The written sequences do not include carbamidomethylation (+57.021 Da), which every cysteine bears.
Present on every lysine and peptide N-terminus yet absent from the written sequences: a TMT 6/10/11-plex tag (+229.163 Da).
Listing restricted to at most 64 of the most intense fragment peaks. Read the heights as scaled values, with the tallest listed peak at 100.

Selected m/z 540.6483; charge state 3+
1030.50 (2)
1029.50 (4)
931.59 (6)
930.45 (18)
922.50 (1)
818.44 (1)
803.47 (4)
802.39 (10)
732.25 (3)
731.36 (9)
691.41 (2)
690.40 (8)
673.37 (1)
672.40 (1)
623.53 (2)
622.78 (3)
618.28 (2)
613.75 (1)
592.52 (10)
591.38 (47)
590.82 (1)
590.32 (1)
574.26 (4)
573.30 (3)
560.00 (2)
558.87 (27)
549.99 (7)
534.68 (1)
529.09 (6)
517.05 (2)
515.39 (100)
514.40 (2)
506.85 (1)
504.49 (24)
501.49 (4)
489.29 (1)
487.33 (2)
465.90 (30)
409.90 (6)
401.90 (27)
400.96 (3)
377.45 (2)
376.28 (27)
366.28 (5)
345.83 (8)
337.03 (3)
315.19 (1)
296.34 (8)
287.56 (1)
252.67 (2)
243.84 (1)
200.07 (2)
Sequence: MQELAQVSQK
Match confidence: 0.99
Next best: none found
Chemical formula: C64[13C]8H124N16[15N]2O21S; Calculated monoisotopic mass: 1618.9118 Da; Bonds covered: 8 of 9; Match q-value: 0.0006; Protein: Chaperone protein DnaK (dnaK, P0A6Z0); Position in protein: 588-597
Marked peaks: 252.67 -> y2++ | 296.34 -> y3++ | 345.83 -> y4++ | 376.28 -> y1 | 377.45 -> y1 M+1 | 401.90 -> b5++ | 409.90 -> y5++ | 465.90 -> b6++ | 489.29 -> b2 | 504.49 -> y2 | 515.39 -> b7++ | 558.87 -> b8++ | 573.30 -> y3-H2O | 574.26 -> y3-NH3 | 591.38 -> y3 | 592.52 -> y3 M+1 | 618.28 -> b3 | 622.78 -> b9++ | 690.40 -> y4 | 691.41 -> y4 M+1 | 731.36 -> b4 | 732.25 -> b4 M+1 | 802.39 -> b5 | 803.47 -> b5 M+1 | 818.44 -> y5 | 930.45 -> b6 | 931.59 -> b6 M+1 | 1029.50 -> b7 | 1030.50 -> b7 M+1

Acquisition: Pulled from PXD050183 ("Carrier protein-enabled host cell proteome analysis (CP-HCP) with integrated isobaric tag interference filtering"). Organism: Escherichia coli. Protein digestion was performed with trypsin. Setup: Orbitrap Fusion, CID. Expect fragment mass errors of up to 0.5 m/z.